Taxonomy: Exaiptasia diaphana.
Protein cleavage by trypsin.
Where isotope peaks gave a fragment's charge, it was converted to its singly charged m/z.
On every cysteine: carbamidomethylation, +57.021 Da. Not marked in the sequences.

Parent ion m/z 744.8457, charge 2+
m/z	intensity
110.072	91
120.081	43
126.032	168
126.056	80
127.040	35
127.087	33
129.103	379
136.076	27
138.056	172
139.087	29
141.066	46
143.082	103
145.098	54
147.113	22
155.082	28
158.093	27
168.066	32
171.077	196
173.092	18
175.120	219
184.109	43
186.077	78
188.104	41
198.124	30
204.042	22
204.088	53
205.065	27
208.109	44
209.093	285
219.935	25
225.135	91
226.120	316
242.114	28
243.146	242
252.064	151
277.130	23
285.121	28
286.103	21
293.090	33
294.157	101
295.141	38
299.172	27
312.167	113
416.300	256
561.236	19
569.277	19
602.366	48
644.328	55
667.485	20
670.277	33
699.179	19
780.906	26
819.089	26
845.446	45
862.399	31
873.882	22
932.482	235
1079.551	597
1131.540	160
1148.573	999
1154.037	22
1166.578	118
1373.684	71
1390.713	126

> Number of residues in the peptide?
Number of residues: 12.

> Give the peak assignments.
175.120 (y1), 416.300 (y3), 602.366 (y5), 845.446 (y7), 932.482 (y8), 1079.551 (y9), 243.146 (b2), 158.093 (y1-NH3), 1148.573 (y10-H3PO4), 225.135 (b2-H2O), 226.120 (b2-NH3), 312.167 (b3-H3PO4), 120.081 (Imm-F)

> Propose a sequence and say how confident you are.
NKS[+79.9663]FSNEADKIR
Match confidence: secure

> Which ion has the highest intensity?
The annotation at m/z 1148.573 is y10-H3PO4, which stands for the last 10 residues (SFSNEADKIR), charge 1+ after loss of phosphoric acid.

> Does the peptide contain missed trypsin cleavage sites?
2, on the C-terminal side of K2 and K10.

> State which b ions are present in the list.
b2.